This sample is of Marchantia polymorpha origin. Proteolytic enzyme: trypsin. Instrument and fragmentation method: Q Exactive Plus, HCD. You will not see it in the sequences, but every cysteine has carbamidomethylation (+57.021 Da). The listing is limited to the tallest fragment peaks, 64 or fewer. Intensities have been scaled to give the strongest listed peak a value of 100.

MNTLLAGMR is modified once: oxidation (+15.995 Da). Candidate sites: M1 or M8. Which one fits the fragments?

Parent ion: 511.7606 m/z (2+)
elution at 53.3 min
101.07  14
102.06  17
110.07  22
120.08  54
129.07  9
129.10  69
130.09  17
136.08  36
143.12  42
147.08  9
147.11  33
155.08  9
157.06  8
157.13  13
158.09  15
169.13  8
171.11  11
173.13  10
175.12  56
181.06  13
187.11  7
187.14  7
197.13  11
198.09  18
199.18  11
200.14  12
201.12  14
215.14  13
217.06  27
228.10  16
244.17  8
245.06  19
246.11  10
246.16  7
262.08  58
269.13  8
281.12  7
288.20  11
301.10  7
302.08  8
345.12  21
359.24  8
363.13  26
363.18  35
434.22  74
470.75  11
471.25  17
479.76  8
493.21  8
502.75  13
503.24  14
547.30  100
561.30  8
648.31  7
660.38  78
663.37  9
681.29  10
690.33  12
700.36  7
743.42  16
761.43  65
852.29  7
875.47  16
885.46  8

M1 is the modified position, so the peptide reads M[Oxidation]NTLLAGMR. M1 accounts for y4 at 434.22, y5 at 547.30 and y6 at 660.38, which M8 cannot do.

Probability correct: 0.99
Peak annotations: 101.07 is internal AG-CO, 129.07 is internal AG, 158.09 is y1-NH3, 175.12 is y1, 187.14 is internal TL-CO, 197.13 is internal TL-H2O, 198.09 is b2-CH4SO, 215.14 is internal TL, 245.06 is b2-NH3, 262.08 is b2, 345.12 is b3-H2O, 363.13 is b3, 363.18 is y3, 434.22 is y4, 479.76 is precursor-CH4SO^2, 502.75 is precursor-H2O^2, 503.24 is precursor-NH3^2, 547.30 is y5, 660.38 is y6, 743.42 is y7-H2O, 761.43 is y7, 875.47 is y8